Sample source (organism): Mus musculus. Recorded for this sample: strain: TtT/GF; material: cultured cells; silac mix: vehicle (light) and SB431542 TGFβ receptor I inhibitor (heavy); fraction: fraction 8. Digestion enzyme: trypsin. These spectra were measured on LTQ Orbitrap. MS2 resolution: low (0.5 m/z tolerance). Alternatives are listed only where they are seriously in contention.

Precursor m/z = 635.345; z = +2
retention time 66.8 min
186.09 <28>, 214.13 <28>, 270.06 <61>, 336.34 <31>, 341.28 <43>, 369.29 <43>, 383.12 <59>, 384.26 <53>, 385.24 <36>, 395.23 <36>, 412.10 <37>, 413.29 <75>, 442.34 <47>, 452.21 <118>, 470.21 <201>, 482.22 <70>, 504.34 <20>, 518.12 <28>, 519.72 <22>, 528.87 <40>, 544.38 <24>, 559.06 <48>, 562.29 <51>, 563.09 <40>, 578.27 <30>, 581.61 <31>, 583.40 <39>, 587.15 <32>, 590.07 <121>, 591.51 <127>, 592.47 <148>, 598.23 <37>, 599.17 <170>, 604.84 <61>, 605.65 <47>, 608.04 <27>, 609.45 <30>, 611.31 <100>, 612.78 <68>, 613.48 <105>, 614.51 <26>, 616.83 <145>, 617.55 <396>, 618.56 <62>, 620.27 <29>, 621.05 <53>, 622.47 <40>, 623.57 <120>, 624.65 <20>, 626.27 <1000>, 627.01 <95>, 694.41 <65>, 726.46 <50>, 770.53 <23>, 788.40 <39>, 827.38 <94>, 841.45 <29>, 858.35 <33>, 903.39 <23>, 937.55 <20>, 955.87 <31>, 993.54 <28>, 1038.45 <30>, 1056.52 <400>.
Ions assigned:
482.22: y4
613.48: y5 +M
726.46: y6 +L
827.38: y7 +T
1056.52: y9 +TQ
214.13: b2 +NV
544.38: b5 +TQT
788.40: b7 +LM
903.39: b8 +D
937.55: y8-H2O
1038.45: y9-H2O
186.09: a2
626.27: prec-H2O^2+
614.51: y5 iso1
Possible sequences:
1. NVTQTLMDTLK(+6) | very strong
Modifications: a heavy SILAC label on K11
Theoretical neutral mass: 1268.6742 Da
Bonds covered: 6 of 10
From protein: Rab3 GTPase-activating protein non-catalytic subunit (Rab3gap2, Q8BMG7)
Protein positions: 609-619
Observed mass: 1268.675 Da
Residues whose order the peaks leave open: N1-V2, T3-Q4, T9-K11